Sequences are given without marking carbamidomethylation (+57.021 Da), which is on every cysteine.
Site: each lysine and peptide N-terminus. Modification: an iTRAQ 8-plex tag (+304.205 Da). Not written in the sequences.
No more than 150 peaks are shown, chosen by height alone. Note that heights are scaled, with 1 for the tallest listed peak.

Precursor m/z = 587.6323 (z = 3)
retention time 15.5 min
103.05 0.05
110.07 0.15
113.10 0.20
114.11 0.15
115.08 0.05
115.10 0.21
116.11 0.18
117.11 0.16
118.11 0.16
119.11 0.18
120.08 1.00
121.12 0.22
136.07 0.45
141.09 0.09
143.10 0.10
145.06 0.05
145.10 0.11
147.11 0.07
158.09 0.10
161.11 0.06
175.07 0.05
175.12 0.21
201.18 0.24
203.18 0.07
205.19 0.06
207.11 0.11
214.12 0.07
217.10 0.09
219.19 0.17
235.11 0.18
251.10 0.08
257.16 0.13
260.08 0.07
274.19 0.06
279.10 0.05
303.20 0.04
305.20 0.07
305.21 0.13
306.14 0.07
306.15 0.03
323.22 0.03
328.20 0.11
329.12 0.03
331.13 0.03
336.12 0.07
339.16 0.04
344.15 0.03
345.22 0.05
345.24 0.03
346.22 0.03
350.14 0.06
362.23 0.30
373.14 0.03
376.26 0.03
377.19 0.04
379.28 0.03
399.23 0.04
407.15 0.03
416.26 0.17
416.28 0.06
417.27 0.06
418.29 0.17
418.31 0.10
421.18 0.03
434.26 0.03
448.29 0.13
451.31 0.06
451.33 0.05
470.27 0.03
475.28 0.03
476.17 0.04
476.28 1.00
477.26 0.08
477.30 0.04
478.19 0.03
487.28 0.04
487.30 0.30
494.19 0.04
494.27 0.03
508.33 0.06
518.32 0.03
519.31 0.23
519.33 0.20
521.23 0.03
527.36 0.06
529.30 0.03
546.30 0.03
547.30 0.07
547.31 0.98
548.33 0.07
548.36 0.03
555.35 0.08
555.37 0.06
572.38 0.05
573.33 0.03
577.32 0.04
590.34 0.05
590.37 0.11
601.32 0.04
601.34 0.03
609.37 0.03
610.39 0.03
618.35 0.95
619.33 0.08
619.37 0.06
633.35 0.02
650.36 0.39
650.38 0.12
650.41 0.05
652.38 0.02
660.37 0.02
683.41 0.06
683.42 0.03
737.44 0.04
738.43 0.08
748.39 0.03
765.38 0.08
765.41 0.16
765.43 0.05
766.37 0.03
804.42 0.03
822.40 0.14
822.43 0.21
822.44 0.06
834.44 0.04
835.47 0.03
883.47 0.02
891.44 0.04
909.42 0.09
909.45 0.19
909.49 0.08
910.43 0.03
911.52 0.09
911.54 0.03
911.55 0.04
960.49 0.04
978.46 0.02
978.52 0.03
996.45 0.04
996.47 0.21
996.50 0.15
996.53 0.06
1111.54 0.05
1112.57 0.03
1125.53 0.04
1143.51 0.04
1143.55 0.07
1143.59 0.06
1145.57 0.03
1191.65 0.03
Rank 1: GNAAFSSGDYAAAVR - 99%
Modified residues: only the fixed ones
Theoretical neutral mass: 1759.8796 Da
Precursor error: -2.6 ppm
Explained intensity: 56%
Fragment matches:
113.10  reporter ion
114.11  reporter ion
115.10  reporter ion
116.11  reporter ion
117.11  reporter ion
118.11  reporter ion
119.11  reporter ion
121.12  reporter ion
136.07  immonium Y
158.09  y1-NH3
175.12  y1
207.11  internal FS-CO
214.12  internal AAA
217.10  internal FS-H2O
235.11  internal FS
257.16  y2-NH3
274.19  y2
279.10  internal DY
328.20  y3-NH3
336.12  internal GDY
345.22  y3
350.14  internal DYA
362.23  b1
399.23  y4-NH3
407.15  internal GDYA
416.26  y4
448.29  a2
470.27  y5-NH3
476.28  b2
487.30  y5
519.31  a3
529.30  b3-H2O
547.31  b3
601.32  b4-NH3
618.35  b4
650.36  y6
748.39  b5-NH3
765.38  y7
765.43  b5
822.40  y8
834.44  b6-H2O
891.44  y9-H2O
909.45  y9
978.46  y10-H2O
996.47  y10
996.50  b8
1111.54  b9
1125.53  y11-H2O
1143.55  y11

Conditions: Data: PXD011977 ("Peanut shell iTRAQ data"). Sample from Arachis hypogaea. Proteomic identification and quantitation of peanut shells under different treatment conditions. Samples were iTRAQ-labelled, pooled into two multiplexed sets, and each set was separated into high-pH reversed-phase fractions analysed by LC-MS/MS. Experimental condition: run type: fraction series; material: shell; extract: high-pH reversed-phase peptide fraction; itraq channels: mixed treatment conditions. The proteins had been digested by trypsin. The experiment used TripleTOF 5600 as its mass spectrometer.